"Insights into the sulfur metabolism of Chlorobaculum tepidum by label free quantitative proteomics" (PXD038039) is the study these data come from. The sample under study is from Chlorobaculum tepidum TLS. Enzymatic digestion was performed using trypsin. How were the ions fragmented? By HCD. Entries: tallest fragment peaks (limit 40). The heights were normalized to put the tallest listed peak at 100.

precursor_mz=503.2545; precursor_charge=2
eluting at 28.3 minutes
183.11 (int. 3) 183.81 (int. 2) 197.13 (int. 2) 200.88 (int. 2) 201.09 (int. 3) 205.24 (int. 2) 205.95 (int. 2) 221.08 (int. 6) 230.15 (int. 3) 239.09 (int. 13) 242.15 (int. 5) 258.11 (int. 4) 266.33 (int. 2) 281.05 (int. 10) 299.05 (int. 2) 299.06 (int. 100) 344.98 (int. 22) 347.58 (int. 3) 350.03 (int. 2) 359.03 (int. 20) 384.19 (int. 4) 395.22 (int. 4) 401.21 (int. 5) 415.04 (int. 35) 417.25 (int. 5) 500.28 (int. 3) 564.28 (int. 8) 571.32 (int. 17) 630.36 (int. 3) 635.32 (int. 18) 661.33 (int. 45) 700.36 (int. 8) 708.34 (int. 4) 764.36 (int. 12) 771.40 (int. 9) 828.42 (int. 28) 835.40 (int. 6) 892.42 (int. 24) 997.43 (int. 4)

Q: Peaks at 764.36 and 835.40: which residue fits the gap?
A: A residue mass of 71.04, that of alanine (A), matches the observed gap of 71.04.

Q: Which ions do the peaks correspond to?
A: b3 (242.15), y3 (417.25), y4-CH4SO (500.28), y4 (564.28), y5-CH4SO (571.32), y5 (635.32), y6-CH4SO (700.36), y6 (764.36), y7-CH4SO (771.40), y8-CH4SO (828.42), y7 (835.40), y8 (892.42)

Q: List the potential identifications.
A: LGAEAM[Oxidation]IER (confident, 99%)

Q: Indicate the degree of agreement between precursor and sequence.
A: The deviation from the calculated m/z of 503.2553 is -1.6 ppm.

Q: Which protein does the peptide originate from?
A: Geranylgeranyl diphosphate reductase (bchP, Q8KAB0), residues 288 to 296.

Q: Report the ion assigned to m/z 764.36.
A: m/z 764.36 is due to y6, that is, the last 6 residues (EAMIER), charge 1+.